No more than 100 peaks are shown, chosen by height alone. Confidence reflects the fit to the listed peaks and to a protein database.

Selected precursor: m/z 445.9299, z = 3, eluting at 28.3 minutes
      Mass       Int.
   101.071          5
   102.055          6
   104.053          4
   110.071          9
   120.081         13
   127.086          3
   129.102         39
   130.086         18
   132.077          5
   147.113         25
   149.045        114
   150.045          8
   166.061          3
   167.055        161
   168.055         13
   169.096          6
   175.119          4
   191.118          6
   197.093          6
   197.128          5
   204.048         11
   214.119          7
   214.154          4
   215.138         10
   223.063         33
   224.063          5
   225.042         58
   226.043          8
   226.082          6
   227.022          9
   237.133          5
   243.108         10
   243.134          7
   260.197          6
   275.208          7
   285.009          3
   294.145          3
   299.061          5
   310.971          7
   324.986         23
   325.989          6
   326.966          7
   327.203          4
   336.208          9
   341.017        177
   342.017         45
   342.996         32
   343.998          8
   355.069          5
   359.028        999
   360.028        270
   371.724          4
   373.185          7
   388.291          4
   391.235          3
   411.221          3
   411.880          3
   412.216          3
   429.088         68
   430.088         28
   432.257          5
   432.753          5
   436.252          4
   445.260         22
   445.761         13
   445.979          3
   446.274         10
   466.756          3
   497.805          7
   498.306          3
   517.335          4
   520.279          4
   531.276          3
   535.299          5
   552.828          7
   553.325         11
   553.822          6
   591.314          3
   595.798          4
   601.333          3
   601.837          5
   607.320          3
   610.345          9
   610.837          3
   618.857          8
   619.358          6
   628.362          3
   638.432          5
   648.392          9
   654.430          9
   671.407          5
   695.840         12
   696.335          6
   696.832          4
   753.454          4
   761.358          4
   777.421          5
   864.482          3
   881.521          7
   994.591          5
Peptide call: VNQIQDHLLKK
How sure: 60%
Could also be: none of these (40%)
Assigned peaks: 101.071 Q immonium, 110.071 H immonium, 129.102 y1-H2O, 130.086 y1-NH3, 147.113 y1, 197.093 b2-NH3, 214.119 b2, 275.208 y2, 388.291 y3, 432.257 y7-H2O++, 432.753 y7-NH3++, 497.805 y8++, 498.306 y8++ isotope, 552.828 y9-H2O++, 553.325 y9-NH3++, 553.822 y9-NH3++ isotope, 610.345 y10-NH3++, 618.857 y10++, 619.358 y10++ isotope, 638.432 y5, 753.454 y6, 864.482 y7-NH3, 881.521 y7, 994.591 y8

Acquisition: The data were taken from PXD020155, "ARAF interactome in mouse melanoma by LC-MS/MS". The sample comes from Mus musculus. Experimental condition: strain: NRAS-mutated mouse melanoma cells; material: cultured melanoma cells; medium: HAM F-12 with 10% fetal bovine serum; extract: anti-ARAF immunoprecipitation, on-bead tryptic digest. Proteins were digested with trypsin. Instrument: Q Exactive HF-X (fragmentation by HCD).